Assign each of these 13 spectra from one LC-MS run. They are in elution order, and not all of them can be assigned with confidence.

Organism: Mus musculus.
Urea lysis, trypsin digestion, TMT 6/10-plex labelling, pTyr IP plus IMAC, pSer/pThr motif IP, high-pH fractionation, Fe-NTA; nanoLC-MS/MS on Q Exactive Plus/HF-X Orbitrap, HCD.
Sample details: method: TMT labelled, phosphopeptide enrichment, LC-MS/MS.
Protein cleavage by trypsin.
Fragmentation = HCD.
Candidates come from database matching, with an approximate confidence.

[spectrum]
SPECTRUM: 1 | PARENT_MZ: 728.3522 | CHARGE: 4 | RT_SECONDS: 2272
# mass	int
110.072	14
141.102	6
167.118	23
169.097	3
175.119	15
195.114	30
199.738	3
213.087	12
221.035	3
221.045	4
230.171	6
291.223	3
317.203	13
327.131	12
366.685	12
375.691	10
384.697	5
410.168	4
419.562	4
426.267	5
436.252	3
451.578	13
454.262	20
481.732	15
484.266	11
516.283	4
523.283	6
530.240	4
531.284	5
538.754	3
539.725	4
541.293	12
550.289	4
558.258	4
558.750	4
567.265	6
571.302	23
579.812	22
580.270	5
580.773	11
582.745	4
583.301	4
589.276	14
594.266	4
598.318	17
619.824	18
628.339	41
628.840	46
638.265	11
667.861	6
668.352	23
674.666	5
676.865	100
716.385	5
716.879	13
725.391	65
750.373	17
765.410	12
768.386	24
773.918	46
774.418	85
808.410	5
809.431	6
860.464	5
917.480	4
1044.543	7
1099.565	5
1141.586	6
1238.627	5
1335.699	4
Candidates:
* [+229.1629]-SHSGTS[+79.9663]PDNTAPPPPPPRPQPSHSR, medium, 70%
* [+229.1629]-SHSGT[+79.9663]SPDNTAPPPPPPRPQPSHSR, very low, 25%
Localization is not certain.
Neutral mass: 2909.380 Da
Fragment ions for the leading candidate:
110.07  immonium H
141.10  internal-AP-CO
167.12  internal-PP-CO
169.10  internal-AP
175.12  y1+
195.11  internal-PP
213.09  internal-PD
230.17  tag ion
317.20  b1+
327.13  internal-PDN
384.70  b6-H3PO4++
426.27  a2+
436.25  b2-H2O+
451.58  y12+++
454.26  b2+
516.28  y14+++
523.28  b3-H2O+
531.28  y9++
539.73  b8++
541.29  b3+
571.30  y10-NH3++
579.81  y10++
583.30  y5+
598.32  b4+
619.82  y11-NH3++
628.34  y11++
628.84  y11++ isotope
638.27  b10-H2O++
667.86  y12-H2O++
668.35  y12-NH3++
676.87  y12++
716.39  y13-H2O++
716.88  y13-NH3++
725.39  y13++
765.41  y14-NH3++
768.39  b6-H3PO4+
773.92  y14++
774.42  y14++ isotope
808.41  y7+
809.43  y15++
1044.54  y9-NH3+
1141.59  y10-NH3+
1335.70  y12-NH3+

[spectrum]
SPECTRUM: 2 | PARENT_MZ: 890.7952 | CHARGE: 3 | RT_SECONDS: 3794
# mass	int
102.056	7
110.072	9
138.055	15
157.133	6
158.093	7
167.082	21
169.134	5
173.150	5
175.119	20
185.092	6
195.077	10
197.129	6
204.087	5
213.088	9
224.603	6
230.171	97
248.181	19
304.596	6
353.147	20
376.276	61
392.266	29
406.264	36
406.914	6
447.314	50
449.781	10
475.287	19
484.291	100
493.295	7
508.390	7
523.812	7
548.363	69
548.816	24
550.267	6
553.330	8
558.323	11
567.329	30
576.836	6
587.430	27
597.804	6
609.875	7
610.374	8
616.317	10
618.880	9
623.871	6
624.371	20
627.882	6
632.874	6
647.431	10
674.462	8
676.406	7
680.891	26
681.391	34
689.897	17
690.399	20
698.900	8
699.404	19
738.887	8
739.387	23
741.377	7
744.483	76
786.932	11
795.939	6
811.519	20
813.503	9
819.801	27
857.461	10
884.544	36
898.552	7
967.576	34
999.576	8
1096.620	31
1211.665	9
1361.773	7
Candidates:
* [+229.1629]-K[+229.1629]SHSS[+79.9663]PSLNPDAS[+79.9663]PVTAK[+229.1629], fairly high, 95%
Cleavages seen: 10 of 17 | Neutral mass: 2669.364 Da
Fragment ions:
110.07  immonium H
167.08  internal-PS-H2O
169.13  internal-PV-CO
185.09  internal-PS
197.13  internal-PV
213.09  internal-PD
230.17  tag ion
376.28  y1+
406.26  b3++
447.31  y2+
449.78  b4++
484.29  b5-H3PO4++
548.36  y3+
548.82  y9-H3PO4++
587.43  b1+
597.80  y9++
616.32  b7-H2O++
632.87  b8-H3PO4++
647.43  y4+
674.46  b2+
689.90  b9-H3PO4++
690.40  b9-H3PO4++ isotope
738.89  b9++
744.48  y5+
795.94  b11-H3PO4++
811.52  b3+
813.50  y6-H3PO4+
884.54  y7-H3PO4+
898.55  b4+
967.58  b5-H3PO4+
999.58  y8-H3PO4+
1096.62  y9-H3PO4+

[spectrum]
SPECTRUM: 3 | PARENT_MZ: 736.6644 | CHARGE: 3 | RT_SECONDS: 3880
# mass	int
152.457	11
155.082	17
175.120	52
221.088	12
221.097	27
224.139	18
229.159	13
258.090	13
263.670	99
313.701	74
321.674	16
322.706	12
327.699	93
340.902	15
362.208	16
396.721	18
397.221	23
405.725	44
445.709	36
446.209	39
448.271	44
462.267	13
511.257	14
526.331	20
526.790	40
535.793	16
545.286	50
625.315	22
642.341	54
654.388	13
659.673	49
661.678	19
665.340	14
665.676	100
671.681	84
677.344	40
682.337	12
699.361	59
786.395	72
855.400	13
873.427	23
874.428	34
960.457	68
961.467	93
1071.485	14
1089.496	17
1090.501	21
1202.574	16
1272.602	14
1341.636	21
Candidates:
* [+229.1629]-RAS[+79.9663]QSS[+79.9663]LESSSGPPC[+57.0215]IR, medium, 65%
* [+229.1629]-RAS[+79.9663]QS[+79.9663]SLESSSGPPC[+57.0215]IR, very low, 30%
Localization is not certain.
Neutral mass: 2206.971 Da
Fragment ions for the leading candidate:
155.08  internal-GP
175.12  y1+
229.16  b2++
258.09  internal-PC[+57.0215]
263.67  b3-H3PO4++
321.67  y5++
327.70  b4-H3PO4++
511.26  b7-H3PO4++
526.33  b3-H3PO4+
545.29  y4+
625.32  y5-NH3+
642.34  y5+
654.39  b4-H3PO4+
682.34  y6-NH3+
699.36  y6+
786.40  y7+
873.43  y8+
960.46  y9+
1071.49  y10-H2O+
1089.50  y10+
1090.50  y10+ isotope
1202.57  y11+

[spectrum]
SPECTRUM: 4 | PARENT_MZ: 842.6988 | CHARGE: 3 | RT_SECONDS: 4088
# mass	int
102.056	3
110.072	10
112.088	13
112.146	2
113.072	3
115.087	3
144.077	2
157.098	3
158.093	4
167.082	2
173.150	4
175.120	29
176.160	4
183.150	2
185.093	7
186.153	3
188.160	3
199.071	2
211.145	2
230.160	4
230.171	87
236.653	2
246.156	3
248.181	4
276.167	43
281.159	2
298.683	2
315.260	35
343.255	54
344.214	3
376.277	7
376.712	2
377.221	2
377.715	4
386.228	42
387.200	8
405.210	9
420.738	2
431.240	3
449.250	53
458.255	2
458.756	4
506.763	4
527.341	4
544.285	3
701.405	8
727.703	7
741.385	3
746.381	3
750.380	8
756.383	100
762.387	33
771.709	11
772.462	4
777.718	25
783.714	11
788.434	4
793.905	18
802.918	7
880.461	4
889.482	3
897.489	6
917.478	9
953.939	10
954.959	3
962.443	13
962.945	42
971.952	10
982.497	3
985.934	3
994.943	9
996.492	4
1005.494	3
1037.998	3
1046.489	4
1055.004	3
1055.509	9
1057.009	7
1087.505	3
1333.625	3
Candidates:
* [+229.1629]-LPSSSSEM[+15.9949]GS[+79.9663]QDGS[+79.9663]PLRETR, fairly high, 95%
Cleavages seen: 10 of 19 | Neutral mass: 2525.075 Da
Fragment ions:
102.06  immonium E
112.09  immonium R-NH3
158.09  y1-NH3+
175.12  y1+
230.17  tag ion
276.17  y2+
281.16  y4++
315.26  a1+
343.26  b1+
377.22  y6-H2O++
377.72  y6-NH3++
386.23  y6++
387.20  y3-H2O+
405.21  y3+
420.74  y7-H3PO4++
449.25  y8-H3PO4++
506.76  y9-H3PO4++
527.34  b3+
544.29  y4-NH3+
701.41  b5+
788.43  b6+
889.48  a7+
897.49  y8-H3PO4+
917.48  b7+

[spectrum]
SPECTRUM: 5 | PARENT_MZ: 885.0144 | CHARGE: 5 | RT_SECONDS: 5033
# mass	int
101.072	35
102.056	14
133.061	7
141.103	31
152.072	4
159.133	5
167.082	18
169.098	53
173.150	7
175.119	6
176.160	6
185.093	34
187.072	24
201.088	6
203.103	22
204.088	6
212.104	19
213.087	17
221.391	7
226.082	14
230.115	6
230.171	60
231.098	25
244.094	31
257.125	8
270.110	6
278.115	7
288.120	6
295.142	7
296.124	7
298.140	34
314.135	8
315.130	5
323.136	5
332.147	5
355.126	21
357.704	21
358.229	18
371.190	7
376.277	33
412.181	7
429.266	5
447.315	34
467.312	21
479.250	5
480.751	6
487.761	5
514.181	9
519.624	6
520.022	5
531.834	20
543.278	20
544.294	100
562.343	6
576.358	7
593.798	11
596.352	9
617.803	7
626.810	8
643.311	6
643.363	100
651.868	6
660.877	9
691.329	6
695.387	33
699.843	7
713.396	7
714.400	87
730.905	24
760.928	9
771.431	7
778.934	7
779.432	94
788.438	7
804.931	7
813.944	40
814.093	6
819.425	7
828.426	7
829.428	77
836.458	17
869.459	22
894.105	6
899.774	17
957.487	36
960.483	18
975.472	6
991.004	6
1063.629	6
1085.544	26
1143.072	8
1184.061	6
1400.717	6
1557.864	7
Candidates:
* [+229.1629]-QADVADQQTT[+79.9663]ELPAENGETENQSPAS[+79.9663]EEEK[+229.1629]EAK[+229.1629], low, 50%
* [+229.1629]-QADVADQQTTELPAENGETENQS[+79.9663]PAS[+79.9663]EEEK[+229.1629]EAK[+229.1629], very low, 35%
* [+229.1629]-QADVADQQT[+79.9663]TELPAENGETENQSPAS[+79.9663]EEEK[+229.1629]EAK[+229.1629], very low, 10%
* [+229.1629]-QADVADQQTTELPAENGET[+79.9663]ENQSPAS[+79.9663]EEEK[+229.1629]EAK[+229.1629], very low, 5%
Localization is not certain.
Neutral mass: 4420.036 Da
Fragment ions for the leading candidate:
101.07  immonium Q
102.06  immonium E
141.10  internal-PA-CO
167.08  internal-SP-H2O
169.10  internal-PA
185.09  internal-SP
187.07  internal-AD
201.09  internal-AE
203.10  internal-ET-CO
212.10  internal-QT-H2O
213.09  internal-ET-H2O
230.12  internal-QT
230.17  tag ion
231.10  internal-ET
244.09  internal-DQ
257.13  internal-QQ
270.11  internal-GET-H2O
288.12  internal-GET
298.14  internal-PAE
315.13  internal-ADQ
358.23  b1+
376.28  y1+
412.18  internal-PAEN
429.27  b2+
447.32  y2+
467.31  y4++
531.83  y5++
544.29  b3+
576.36  y3+
596.35  y6++
643.36  b4+
651.87  y7-H2O++
660.88  y7++
695.39  y8-H3PO4++
714.40  b5+
730.91  y9-H3PO4++
779.43  y10-H3PO4++
828.43  y10++
829.43  b6+
957.49  b7+
1085.54  b8+
1557.86  y10-H3PO4+

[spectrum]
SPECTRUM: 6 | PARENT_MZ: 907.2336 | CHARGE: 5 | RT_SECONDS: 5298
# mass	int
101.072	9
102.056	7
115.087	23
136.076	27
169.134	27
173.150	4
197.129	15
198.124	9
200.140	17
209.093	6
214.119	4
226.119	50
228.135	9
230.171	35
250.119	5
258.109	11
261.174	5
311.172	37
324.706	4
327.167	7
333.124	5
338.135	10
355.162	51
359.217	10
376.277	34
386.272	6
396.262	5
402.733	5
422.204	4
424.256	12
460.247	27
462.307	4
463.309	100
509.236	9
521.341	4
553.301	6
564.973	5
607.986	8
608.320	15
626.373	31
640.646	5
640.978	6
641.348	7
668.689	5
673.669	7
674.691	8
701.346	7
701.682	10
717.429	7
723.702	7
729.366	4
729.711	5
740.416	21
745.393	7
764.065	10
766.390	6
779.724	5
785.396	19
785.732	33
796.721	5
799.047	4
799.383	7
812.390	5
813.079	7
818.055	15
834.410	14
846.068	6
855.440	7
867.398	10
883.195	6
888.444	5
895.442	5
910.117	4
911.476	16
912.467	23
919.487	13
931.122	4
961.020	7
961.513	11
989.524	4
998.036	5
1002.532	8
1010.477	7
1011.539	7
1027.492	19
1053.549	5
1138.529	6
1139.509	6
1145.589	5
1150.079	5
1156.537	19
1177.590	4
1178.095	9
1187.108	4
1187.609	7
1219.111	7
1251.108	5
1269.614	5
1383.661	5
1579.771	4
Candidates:
* [+229.1629]-RYVS[+79.9663]SDGTEK[+229.1629]EEVTM[+15.9949]QGM[+15.9949]PQEPVNIEDGDNYSK[+229.1629], fairly high, 90%
* [+229.1629]-RYVSS[+79.9663]DGTEK[+229.1629]EEVTM[+15.9949]QGM[+15.9949]PQEPVNIEDGDNYSK[+229.1629], very low, 5%
Localization is not certain.
Cleavages seen: 18 of 32 | Neutral mass: 4531.132 Da
Fragment ions for the leading candidate:
101.07  immonium Q
102.06  immonium E
136.08  immonium Y
169.13  internal-PV-CO
197.13  internal-PV
198.12  internal-PQ-CO
200.14  internal-NI-CO
214.12  internal-VN
226.12  internal-PQ
228.14  internal-NI
230.17  tag ion
258.11  internal-QE
311.17  internal-PVN
324.71  b3++
333.12  internal-M[+15.9949]QG
355.16  internal-PQE
359.22  b4-H3PO4++
376.28  y1+
386.27  b1+
402.73  b5-H3PO4++
424.26  internal-PVNI
460.25  b6-H3PO4++
463.31  y2+
509.24  b6++
521.34  a2+
553.30  internal-PVNIE
626.37  y3+
640.65  b12+++
640.98  b12+++ isotope
673.67  b13+++
717.43  b4-H3PO4+
740.42  y4+
745.39  internal-EK[+229.1629]EE
799.05  b16+++
799.38  b16+++ isotope
818.06  b17+++
855.44  y5+
895.44  y6-NH3+
911.48  b12-H3PO4++
912.47  y6+
919.49  b6-H3PO4+
1011.54  b14-H3PO4++
1027.49  y7+
1138.53  y8-H2O+
1139.51  y8-NH3+
1156.54  y8+
1177.59  b17-H3PO4++
1178.10  b17-H3PO4++ isotope
1251.11  b18-H3PO4++
1269.61  y9+
1383.66  y10+
1579.77  y12+

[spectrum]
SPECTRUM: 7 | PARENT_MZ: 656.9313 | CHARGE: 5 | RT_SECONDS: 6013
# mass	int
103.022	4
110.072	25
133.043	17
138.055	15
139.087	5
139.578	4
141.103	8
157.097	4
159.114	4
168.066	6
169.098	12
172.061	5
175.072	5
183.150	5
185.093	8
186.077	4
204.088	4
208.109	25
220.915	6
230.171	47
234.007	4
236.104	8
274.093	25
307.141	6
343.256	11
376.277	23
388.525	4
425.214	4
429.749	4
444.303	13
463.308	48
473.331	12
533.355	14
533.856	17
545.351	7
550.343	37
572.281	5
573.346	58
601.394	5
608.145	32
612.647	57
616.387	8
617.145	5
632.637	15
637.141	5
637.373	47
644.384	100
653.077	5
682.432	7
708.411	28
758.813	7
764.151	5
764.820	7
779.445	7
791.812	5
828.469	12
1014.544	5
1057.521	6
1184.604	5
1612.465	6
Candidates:
* [+229.1629]-LTEAPSC[+57.0215]S[+79.9663]VSISHVGPIADSSPAASSSK[+229.1629], very low, 30%
* [+229.1629]-LTEAPSC[+57.0215]SVSISHVGPIADSS[+79.9663]PAASSSK[+229.1629], very low, 20%
* [+229.1629]-LTEAPSC[+57.0215]SVS[+79.9663]ISHVGPIADSSPAASSSK[+229.1629], very low, 15%
* [+229.1629]-LTEAPSC[+57.0215]SVSIS[+79.9663]HVGPIADSSPAASSSK[+229.1629], very low, 10%
Localization is not certain.
Neutral mass: 3279.620 Da
Fragment ions for the leading candidate:
110.07  immonium H
133.04  immonium C(cam)
141.10  internal-AP-CO
157.10  internal-VG
169.10  internal-AP
175.07  internal-SS
185.09  internal-PS
230.17  tag ion
343.26  b1+
376.28  y1+
425.21  internal-SISH
429.75  y7-H2O++
444.30  b2+
463.31  y2+
545.35  a3+
550.34  y3+
573.35  b3+
616.39  a4+
637.37  y4+
644.38  b4+
708.41  y5+
779.45  y6+
828.47  b6+
1057.52  b8-H3PO4+

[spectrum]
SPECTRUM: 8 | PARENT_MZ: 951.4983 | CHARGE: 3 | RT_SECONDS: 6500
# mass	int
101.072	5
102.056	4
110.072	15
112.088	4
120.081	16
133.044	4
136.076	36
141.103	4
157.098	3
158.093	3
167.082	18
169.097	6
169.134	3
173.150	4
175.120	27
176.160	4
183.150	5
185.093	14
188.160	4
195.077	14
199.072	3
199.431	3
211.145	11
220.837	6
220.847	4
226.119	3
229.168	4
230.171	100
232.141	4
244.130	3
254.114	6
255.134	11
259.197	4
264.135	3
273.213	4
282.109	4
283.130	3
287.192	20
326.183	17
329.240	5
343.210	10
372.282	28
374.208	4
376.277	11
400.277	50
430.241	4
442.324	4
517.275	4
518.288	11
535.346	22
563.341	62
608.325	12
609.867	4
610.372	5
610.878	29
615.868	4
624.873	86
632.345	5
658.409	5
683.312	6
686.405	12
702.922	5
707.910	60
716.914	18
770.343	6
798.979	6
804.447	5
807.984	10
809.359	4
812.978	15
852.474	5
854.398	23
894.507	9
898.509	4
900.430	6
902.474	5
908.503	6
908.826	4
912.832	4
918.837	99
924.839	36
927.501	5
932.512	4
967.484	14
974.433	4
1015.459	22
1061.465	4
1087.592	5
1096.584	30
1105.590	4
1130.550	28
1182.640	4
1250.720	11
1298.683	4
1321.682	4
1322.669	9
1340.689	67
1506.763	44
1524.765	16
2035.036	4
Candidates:
* [+229.1629]-GLYPGSSK[+229.1629]PS[+79.9663]PIYISSYSSPAR, fairly high, 95%
Cleavages seen: 13 of 21 | Neutral mass: 2851.473 Da
Fragment ions:
112.09  immonium R-NH3
136.08  immonium Y
141.10  internal-PA-CO
157.10  internal-SP-CO
158.09  y1-NH3+
167.08  internal-SP-H2O
169.10  internal-PA
175.12  y1+
183.15  internal-PI-CO
185.09  internal-SP
211.15  internal-PI
230.17  tag ion
259.20  a1+
287.19  b1+
326.18  y3-NH3+
343.21  y3+
372.28  a2+
374.21  internal-LYP
400.28  b2+
430.24  y4+
517.28  y5+
535.35  a3+
563.34  b3+
615.87  b8-H2O++
624.87  b8++
686.41  internal-PGSSK[+229.1629]
707.91  b10-H3PO4++
804.45  b6+
812.98  b12-H3PO4++
854.40  y8+
894.51  b13-H3PO4++
918.84  precursor-H3PO4+++
932.51  y15-H3PO4++
967.48  y9+
1096.58  y19-H3PO4++
1130.55  y10+
1322.67  y12-H2O+
1340.69  y12+
1506.76  y14-H3PO4+

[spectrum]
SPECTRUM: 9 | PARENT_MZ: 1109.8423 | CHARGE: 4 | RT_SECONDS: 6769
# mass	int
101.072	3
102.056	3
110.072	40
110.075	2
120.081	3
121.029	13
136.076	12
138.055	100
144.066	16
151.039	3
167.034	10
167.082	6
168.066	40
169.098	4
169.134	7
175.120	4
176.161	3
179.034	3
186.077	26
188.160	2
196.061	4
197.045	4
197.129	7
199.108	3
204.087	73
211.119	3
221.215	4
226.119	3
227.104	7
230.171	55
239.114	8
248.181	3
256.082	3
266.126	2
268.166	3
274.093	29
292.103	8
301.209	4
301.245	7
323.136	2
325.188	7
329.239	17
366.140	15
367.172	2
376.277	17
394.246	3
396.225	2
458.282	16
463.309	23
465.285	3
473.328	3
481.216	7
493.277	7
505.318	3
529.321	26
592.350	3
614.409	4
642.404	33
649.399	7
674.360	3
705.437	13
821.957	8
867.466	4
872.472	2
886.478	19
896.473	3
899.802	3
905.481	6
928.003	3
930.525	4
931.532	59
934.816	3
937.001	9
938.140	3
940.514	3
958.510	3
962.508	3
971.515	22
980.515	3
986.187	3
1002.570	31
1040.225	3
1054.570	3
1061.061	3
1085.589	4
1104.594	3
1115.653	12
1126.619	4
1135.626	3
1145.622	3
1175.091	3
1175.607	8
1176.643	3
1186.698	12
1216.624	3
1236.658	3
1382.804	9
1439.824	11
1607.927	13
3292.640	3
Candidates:
* [+229.1629]-VEAIPNSK[+229.1629]SEEETS[+79.9663]PLVTHQNPAGPVAIAPELESK[+229.1629], medium, 70%
* [+229.1629]-VEAIPNSK[+229.1629]SEEETSPLVT[+79.9663]HQNPAGPVAIAPELESK[+229.1629], very low, 25%
Localization is not certain.
Neutral mass: 4435.340 Da
Fragment ions for the leading candidate:
101.07  immonium Q
102.06  immonium E
110.07  immonium H
169.10  internal-PA
169.13  internal-PV-CO
197.13  internal-PV
199.11  internal-PE-CO
211.12  internal-TH-CO
226.12  internal-PAG
227.10  internal-PE
230.17  tag ion
239.11  internal-TH
266.13  internal-HQ
268.17  internal-PVA
301.25  a1+
325.19  internal-IPN
329.24  b1+
367.17  internal-THQ
376.28  y1+
396.23  internal-AIPN
458.28  b2+
463.31  y2+
481.22  internal-THQN
493.28  y7-NH3++
529.32  b3+
592.35  y3+
614.41  a4+
642.40  b4+
649.40  b8++
705.44  y4+
821.96  b11++
872.47  internal-PNSK[+229.1629]SE
886.48  b12++
928.00  b13-H2O++
931.53  y6+
937.00  b13++
971.52  b14-H3PO4++
1002.57  y7+
1085.59  y19-NH3++
1115.65  y8+
1176.64  b18-H3PO4++
1186.70  y9+
1216.62  b18-H2O++
1382.80  y11+
1439.82  y12+
1607.93  y14+

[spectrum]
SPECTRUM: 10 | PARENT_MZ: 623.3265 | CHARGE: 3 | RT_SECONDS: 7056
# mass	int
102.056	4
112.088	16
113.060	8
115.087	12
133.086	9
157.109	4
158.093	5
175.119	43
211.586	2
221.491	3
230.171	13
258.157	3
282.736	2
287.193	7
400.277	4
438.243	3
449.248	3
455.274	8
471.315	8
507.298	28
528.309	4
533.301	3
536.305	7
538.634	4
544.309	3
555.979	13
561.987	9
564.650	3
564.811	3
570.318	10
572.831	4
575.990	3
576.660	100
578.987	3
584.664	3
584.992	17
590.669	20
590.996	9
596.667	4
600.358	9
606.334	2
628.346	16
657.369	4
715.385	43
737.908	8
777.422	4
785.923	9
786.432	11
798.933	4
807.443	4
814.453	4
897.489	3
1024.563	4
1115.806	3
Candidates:
* [+229.1629]-GLAEDVTRTT[+79.9663]PSRR, medium, 65%
* [+229.1629]-GLAEDVTRT[+79.9663]TPSRR, very low, 15%
* [+229.1629]-GLAEDVT[+79.9663]RTTPSRR, very low, 10%
Localization is not certain.
Neutral mass: 1866.958 Da
Fragment ions for the leading candidate:
102.06  immonium E
112.09  immonium R-NH3
157.11  y1-H2O+
158.09  y1-NH3+
175.12  y1+
230.17  tag ion
258.16  y4++
287.19  b1+
400.28  b2+
471.32  b3+
528.31  y9-H3PO4++
536.31  b8++
590.67  precursor-H3PO4+++
600.36  b4+
628.35  b10-H3PO4++
715.39  b5+
814.45  b6+
897.49  b7-H2O+

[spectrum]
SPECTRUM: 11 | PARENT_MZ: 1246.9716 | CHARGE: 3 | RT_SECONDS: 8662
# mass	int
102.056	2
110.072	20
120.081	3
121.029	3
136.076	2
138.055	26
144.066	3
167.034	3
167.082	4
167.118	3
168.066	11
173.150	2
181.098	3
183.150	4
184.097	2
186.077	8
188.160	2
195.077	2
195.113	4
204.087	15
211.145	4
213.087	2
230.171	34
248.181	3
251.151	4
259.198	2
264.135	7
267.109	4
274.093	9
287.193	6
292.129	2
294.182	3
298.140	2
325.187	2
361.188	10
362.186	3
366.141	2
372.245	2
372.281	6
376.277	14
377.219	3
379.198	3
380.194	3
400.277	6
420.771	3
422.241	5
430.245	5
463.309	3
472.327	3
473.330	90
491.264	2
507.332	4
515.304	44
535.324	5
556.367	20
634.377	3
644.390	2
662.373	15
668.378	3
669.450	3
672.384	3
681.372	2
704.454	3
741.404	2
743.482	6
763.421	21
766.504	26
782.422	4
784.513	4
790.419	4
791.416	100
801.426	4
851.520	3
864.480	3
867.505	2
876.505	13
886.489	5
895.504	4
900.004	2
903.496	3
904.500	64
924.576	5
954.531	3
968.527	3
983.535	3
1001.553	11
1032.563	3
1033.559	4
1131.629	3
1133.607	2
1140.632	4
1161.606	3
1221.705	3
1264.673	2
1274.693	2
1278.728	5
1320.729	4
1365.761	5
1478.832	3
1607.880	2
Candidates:
* [+229.1629]-GLDFEIPPPS[+79.9663]PPLNLHELSGPAEGTPLT[+79.9663]PK[+229.1629], high, 99%
Cleavages seen: 10 of 29 | Neutral mass: 3737.893 Da
Fragment ions:
102.06  immonium E
110.07  immonium H
120.08  immonium F
167.12  internal-PP-CO
183.15  internal-IP-CO
195.11  internal-PP
211.15  internal-IP
230.17  tag ion
251.15  internal-LH
259.20  a1+
267.11  internal-HE
287.19  b1+
298.14  internal-PAE
325.19  internal-PLN
362.19  internal-LHE-H2O
372.28  a2+
376.28  y1+
380.19  internal-LHE
400.28  b2+
422.24  internal-PPLN
473.33  y2+
515.30  b3+
535.32  internal-PPLNL
556.37  y3-H3PO4+
634.38  a4+
662.37  b4+
669.45  y4-H3PO4+
672.38  internal-PPLNLH
763.42  a5+
766.50  y5-H3PO4+
791.42  b5+
864.48  y5+
876.51  a6+
886.49  b6-H2O+
904.50  b6+
924.58  y7-H3PO4+
968.53  b16-H3PO4++
983.54  b7-H2O+
1001.55  b7+
1221.71  y10-H3PO4+
1264.67  b10-H3PO4+
1278.73  y11-H3PO4+
1365.76  y12-H3PO4+
1478.83  y13-H3PO4+
1607.88  y14-H3PO4+

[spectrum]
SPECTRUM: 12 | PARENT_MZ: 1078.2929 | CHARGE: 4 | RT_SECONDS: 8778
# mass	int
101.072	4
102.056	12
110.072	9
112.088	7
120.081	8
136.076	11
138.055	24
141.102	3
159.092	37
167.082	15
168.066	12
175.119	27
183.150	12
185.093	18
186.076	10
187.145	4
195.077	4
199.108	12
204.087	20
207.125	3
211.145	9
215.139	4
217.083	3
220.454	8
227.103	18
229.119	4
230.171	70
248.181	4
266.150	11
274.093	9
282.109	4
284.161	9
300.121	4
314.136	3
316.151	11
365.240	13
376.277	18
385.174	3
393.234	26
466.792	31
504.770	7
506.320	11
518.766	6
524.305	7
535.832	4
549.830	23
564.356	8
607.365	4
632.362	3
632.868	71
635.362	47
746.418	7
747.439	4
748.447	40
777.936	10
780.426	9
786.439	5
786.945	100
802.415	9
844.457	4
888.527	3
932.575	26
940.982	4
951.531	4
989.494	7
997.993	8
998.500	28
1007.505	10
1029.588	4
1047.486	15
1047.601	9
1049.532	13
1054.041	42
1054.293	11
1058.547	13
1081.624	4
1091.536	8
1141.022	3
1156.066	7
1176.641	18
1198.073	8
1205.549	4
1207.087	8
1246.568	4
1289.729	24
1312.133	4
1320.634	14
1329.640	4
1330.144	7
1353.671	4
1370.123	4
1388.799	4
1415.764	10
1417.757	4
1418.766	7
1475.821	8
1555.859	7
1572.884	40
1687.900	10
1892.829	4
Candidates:
* [+229.1629]-YLELPPRPS[+79.9663]PESSESDWETLDPSVLEDASLK[+229.1629]ER, fairly high, 95%
Cleavages seen: 16 of 32 | Neutral mass: 4309.142 Da
Fragment ions:
102.06  immonium E
112.09  immonium R-NH3
136.08  immonium Y
159.09  immonium W
167.08  internal-PS-H2O
175.12  y1+
183.15  internal-LP-CO
185.09  internal-PS
187.15  internal-TL-CO
199.11  internal-PE-CO
211.15  internal-LP
215.14  internal-TL
217.08  internal-ES
227.10  internal-PE
229.12  internal-LD
230.17  tag ion
266.15  internal-PSV-H2O
282.11  internal-DPS-H2O
284.16  internal-PSV
300.12  internal-DPS
314.14  internal-PES
365.24  a1+
393.23  b1+
466.79  y6++
506.32  b2+
524.31  y7++
549.83  b7++
607.37  a3+
632.87  b9-H3PO4++
635.36  b3+
748.45  b4+
777.94  y12-H2O++
786.95  y12++
844.46  y13++
932.58  y6+
940.98  b15-H3PO4++
951.53  y15++
998.50  b16-H3PO4++
1029.59  y7-H2O+
1047.49  b16++
1047.60  y7+
1081.62  b7-NH3+
1091.54  b17-H3PO4++
1156.07  b18-H3PO4++
1176.64  y8+
1246.57  b19-H2O++
1289.73  y9+
1320.63  b21-H3PO4++
1388.80  y10+
1475.82  y11+
1555.86  y12-NH3+
1572.88  y12+
1687.90  y13+

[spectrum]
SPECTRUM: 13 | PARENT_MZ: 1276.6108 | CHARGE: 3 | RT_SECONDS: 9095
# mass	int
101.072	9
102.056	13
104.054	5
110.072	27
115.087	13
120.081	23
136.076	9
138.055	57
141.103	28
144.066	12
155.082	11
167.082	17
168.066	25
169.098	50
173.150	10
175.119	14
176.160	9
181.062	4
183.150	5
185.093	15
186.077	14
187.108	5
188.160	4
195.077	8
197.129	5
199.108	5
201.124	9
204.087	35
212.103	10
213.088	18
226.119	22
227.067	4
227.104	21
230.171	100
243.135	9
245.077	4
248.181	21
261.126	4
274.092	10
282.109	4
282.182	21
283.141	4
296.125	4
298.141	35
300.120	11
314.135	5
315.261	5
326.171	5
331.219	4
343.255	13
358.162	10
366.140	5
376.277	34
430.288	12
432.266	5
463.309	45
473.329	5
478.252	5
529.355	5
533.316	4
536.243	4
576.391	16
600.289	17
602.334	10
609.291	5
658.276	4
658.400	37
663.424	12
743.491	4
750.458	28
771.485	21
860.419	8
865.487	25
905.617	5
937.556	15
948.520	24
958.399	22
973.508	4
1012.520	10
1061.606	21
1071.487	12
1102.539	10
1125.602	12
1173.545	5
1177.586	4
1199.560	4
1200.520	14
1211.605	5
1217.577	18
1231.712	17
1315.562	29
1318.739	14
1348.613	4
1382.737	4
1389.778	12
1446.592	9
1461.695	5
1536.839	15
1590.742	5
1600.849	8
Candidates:
* [+229.1629]-TTTS[+79.9663]EELEDMLESGNPAIFASGIIM[+15.9949]DSSISK[+229.1629], fairly high, 95%
Cleavages seen: 18 of 30 | Neutral mass: 3826.811 Da
Fragment ions:
102.06  immonium E
104.05  immonium M
120.08  immonium F
230.17  tag ion
282.18  internal-PAI
283.14  internal-NPA
331.22  b1+
358.16  internal-LED
376.28  y1+
432.27  b2+
463.31  y2+
533.32  b3+
576.39  y3+
602.33  b4-H3PO4+
663.42  y4+
750.46  y5+
860.42  b6-H3PO4+
865.49  y6+
948.52  y7-CH4SO+
958.40  b6+
973.51  b7-H3PO4+
1012.52  y7+
1061.61  y8-CH4SO+
1071.49  b7+
1102.54  b8-H3PO4+
1125.60  y8+
1200.52  b8+
1217.58  b9-H3PO4+
1231.71  y10-CH4SO+
1315.56  b9+
1318.74  y11-CH4SO+
1348.61  b10-H3PO4+
1382.74  y11+
1389.78  y12-CH4SO+
1446.59  b10+
1461.70  b11-H3PO4+
1590.74  b12-H3PO4+
1600.85  y13+